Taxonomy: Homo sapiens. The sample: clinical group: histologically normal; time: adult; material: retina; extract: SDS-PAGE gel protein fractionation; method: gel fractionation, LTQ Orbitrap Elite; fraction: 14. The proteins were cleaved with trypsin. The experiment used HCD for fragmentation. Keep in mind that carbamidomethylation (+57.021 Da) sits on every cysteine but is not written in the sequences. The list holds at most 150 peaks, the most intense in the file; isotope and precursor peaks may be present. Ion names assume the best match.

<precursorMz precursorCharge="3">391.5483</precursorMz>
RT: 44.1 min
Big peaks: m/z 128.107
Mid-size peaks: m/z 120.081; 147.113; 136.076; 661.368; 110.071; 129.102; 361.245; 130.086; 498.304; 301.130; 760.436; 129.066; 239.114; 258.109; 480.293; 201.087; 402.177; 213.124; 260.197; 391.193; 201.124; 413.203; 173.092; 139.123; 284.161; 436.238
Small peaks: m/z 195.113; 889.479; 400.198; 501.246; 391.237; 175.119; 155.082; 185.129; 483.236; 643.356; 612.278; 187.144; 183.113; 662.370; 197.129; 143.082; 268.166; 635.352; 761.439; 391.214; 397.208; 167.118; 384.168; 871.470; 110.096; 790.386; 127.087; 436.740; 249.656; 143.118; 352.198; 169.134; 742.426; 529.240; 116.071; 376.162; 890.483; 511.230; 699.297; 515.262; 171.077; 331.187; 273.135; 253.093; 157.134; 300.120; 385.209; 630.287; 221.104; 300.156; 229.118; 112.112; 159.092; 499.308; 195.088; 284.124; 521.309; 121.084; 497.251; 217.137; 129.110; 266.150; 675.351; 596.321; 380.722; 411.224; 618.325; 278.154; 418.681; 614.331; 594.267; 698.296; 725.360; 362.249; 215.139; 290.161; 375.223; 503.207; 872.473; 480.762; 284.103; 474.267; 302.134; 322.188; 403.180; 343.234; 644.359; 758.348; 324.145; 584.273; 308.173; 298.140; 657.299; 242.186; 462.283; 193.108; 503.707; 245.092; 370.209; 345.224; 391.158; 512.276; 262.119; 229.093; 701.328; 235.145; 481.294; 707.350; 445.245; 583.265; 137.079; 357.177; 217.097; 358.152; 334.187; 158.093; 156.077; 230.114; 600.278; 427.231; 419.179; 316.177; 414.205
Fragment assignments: y_1 +K (147.113) | y_2 +L (260.197) | y_3 +T (361.245) | y_4 +H (498.304) | y_4++ (249.656) | y_5 +Y (661.368) | y_5++ (331.187) | y_6 +V (760.436) | y_6++ (380.722) | y_7 +E (889.479) | y_7++ (445.245) | y_8++ +A (480.762) | b_2 +[+42.0106]-LG (213.124) | b_3 +A (284.161) | b_4 +E (413.203) | b_5 +V (512.276) | y_1-H2O (129.102) | y_1-NH3 (130.086) | y_2-H2O (242.186) | y_3-H2O (343.234) | y_4-H2O (480.293) | y_5-H2O (643.356) | y_6-H2O (742.426) | y_7-H2O (871.470) | y_7-H2O++ (436.238) | b_2-H2O (195.113) | b_3-H2O (266.150) | a_1 (128.107) | a_2 (185.129) | a_4 (385.209) | GA internal (129.066) | AE-CO internal (173.092) | TL-CO internal (187.144) | TL-H2O internal (197.129) | AE internal (201.087) | EV-CO internal (201.124) | TL internal (215.139) | HT-H2O internal (221.104) | EV internal (229.118) | HT internal (239.114) | GAE internal (258.109) | YH-CO internal (273.135) | AEV internal (300.156) | YH internal (301.130) | HTL-H2O internal (334.187) | HTL internal (352.198) | GAEV internal (357.177) | YHT-H2O internal (384.168) | VYH internal (400.198) | YHT internal (402.177) | VYHT internal (501.246) | YHTL internal (515.262) | EVYH internal (529.240) | imm. H (110.071) | imm. Y (136.076) | a_1 isotope (129.110) | imm. Y isotope (137.079) | YH internal isotope (302.134) | y_3 isotope (362.249) | YHT internal isotope (403.180) | b_4 isotope (414.205) | y_7-H2O++ isotope (436.740) | y_4-H2O isotope (481.294) | y_4 isotope (499.308) | y_5-H2O isotope (644.359) | y_5 isotope (662.370) | y_6 isotope (761.439) | y_7-H2O isotope (872.473) | y_7 isotope (890.483)
Putative IDs: {"[+42.0106]-LGAEVYHTLK": 0.99}
Mass error: -0.6 ppm | Share of listed intensity explained: 68% | Organism: Homo sapiens | Measured neutral mass: 1171.623 Da